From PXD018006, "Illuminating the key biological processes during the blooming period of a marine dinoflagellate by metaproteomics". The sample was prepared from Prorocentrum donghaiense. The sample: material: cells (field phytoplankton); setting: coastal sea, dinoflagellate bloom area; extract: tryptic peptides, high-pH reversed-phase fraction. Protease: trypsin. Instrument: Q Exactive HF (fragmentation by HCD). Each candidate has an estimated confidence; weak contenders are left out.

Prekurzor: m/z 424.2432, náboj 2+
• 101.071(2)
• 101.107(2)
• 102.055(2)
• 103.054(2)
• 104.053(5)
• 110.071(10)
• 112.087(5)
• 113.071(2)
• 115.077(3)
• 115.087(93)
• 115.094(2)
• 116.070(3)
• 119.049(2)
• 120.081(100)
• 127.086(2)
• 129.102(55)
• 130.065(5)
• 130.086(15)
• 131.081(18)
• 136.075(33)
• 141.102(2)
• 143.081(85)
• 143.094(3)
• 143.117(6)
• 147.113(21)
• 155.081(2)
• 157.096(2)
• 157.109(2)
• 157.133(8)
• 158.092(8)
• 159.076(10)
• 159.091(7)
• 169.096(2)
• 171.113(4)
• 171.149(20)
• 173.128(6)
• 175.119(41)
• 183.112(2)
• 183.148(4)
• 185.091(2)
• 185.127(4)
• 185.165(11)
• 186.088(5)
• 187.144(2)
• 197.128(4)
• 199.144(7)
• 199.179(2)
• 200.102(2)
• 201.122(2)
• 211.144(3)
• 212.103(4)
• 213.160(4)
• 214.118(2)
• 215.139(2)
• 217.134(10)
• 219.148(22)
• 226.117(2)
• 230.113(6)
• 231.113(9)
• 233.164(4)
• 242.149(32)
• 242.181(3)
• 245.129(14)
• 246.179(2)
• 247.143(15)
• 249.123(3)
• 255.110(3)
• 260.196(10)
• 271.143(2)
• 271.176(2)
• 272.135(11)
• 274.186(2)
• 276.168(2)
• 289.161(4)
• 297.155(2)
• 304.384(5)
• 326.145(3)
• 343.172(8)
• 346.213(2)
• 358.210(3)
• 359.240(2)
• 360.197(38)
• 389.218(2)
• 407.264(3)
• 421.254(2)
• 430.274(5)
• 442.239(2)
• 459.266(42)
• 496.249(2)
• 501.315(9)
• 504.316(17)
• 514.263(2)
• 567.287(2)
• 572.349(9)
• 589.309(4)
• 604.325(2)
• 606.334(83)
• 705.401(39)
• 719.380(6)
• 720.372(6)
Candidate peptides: {"[Carbamyl]-VVFVANR": "probable"}
PTMs: carbamylation on the N-terminus | Formula: C38H62N12O10 | Theoretical neutral mass: 846.4712 Da | Precursor error: +0.8 ppm | Share of listed intensity explained: 59% | Residues whose order the peaks leave open: none
Peaks accounted for: y_1 (175.12), y_2 (289.16), y_3 (360.20), y_4 (459.27), y_5 (606.33), y_6 (705.40), b_1 (143.08), b_2 (242.15), b_3 (389.22), y_1-H2O (157.11), y_1-NH3 (158.09), y_2-NH3 (272.14), y_3-NH3 (343.17), y_4-NH3 (442.24), y_5-NH3 (589.31), a_1 (115.09), internal-VA-CO (143.12), internal-VA (171.11), internal-AN (186.09), internal-VF-CO (219.15), internal-VF (247.14), internal-VFV (346.21), immonium R-NH3 (112.09), immonium F (120.08)